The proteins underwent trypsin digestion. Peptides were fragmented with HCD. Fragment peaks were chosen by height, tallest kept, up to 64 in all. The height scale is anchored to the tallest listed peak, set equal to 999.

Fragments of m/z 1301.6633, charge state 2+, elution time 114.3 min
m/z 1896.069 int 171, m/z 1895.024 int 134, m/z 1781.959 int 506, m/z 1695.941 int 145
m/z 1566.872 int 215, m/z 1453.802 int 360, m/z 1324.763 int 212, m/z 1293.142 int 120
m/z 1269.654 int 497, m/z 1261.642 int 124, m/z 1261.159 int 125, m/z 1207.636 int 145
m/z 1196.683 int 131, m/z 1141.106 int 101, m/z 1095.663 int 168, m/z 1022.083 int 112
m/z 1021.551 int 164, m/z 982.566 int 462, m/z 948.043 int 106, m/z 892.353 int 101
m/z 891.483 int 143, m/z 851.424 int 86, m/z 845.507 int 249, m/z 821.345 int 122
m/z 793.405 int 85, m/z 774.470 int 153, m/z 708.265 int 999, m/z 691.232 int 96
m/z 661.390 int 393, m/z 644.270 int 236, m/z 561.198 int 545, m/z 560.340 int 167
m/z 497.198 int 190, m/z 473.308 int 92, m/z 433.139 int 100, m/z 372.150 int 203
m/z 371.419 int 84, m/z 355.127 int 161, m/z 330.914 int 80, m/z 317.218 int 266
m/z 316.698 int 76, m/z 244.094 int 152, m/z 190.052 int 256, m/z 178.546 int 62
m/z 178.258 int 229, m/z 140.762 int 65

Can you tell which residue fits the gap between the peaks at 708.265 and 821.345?
It works out to 113.080, which fits leucine or isoleucine (L/I) (residue mass 113.084).

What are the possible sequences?
(ac)-M(ox)DQQFLSQLEQTLHAITSGVGLK
Match probability: 99%
Close rivals: nothing close

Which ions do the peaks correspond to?
  317.22 y3
  473.31 y5
  560.34 y6
  661.39 y7
  774.47 y8
  845.51 y9
  982.57 y10
  1095.66 y11
  1196.68 y12
  1324.76 y13
  1453.80 y14
  1566.87 y15
  1781.96 y17
  891.48 y17^2+
  1895.02 y18
  948.04 y18^2+
  1021.55 y19^2+
  190.05 b1
  433.14 b3
  561.20 b4
  708.27 b5
  821.35 b6
  1141.11 y21-NH3^2+
  497.20 b4-CH4SO
  644.27 b5-CH4SO
  691.23 b5-NH3
  1269.65 precursor-CH4SO^2+
  1293.14 precursor-NH3^2+
  244.09 int(DQ)
  372.15 int(DQQ)

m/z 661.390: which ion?
Peak m/z 661.390 -> y7: the last 7 residues (TSGVGLK), charge 1+.

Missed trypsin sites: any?
Zero missed sites.

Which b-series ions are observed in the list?
b1, b3, b4, b5 and b6.

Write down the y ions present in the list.
y3, y5, y6, y7, y8, y9, y10, y11, y12, y13, y14, y15, y17, y18 and y19.